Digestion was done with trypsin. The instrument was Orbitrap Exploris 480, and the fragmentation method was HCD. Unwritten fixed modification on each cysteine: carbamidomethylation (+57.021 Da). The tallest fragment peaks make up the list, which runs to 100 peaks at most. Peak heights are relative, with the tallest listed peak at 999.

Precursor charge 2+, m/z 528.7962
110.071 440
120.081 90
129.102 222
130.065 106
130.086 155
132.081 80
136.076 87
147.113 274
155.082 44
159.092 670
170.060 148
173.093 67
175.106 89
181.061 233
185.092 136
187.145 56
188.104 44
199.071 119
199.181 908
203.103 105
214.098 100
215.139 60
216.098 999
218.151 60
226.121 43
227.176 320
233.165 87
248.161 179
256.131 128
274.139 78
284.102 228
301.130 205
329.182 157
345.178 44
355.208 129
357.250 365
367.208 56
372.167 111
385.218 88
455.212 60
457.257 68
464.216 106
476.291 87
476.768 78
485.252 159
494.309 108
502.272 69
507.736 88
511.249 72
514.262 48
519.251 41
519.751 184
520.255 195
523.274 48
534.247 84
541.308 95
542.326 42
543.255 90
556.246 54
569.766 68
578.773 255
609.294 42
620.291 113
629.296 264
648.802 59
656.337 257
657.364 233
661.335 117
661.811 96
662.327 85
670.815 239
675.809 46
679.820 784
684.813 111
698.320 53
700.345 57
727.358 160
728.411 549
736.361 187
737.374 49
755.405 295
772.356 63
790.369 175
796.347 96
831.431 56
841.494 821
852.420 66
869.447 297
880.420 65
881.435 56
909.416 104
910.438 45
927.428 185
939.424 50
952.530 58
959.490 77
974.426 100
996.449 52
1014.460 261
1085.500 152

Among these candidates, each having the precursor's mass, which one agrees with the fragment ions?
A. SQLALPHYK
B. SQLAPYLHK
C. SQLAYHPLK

C

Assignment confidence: very strong, 99%
Fragment annotation: y1+ +K 147.113, y3+ +PL 357.250, y4+ +H 494.309, y6+ +AY 728.411, y7+ +L 841.494, b2+ +SQ 216.098, b3+ +L 329.182, b6+ +AYH 700.345, y1-H2O+ 129.102, y1-NH3+ 130.086, y8-NH3+ 952.530, y8-NH3++ 476.768, b2-NH3+ 199.071, a2+ 188.104, int(AYH) 372.167, int(LAYH) 485.252, imm. H 110.071, imm. Y 136.076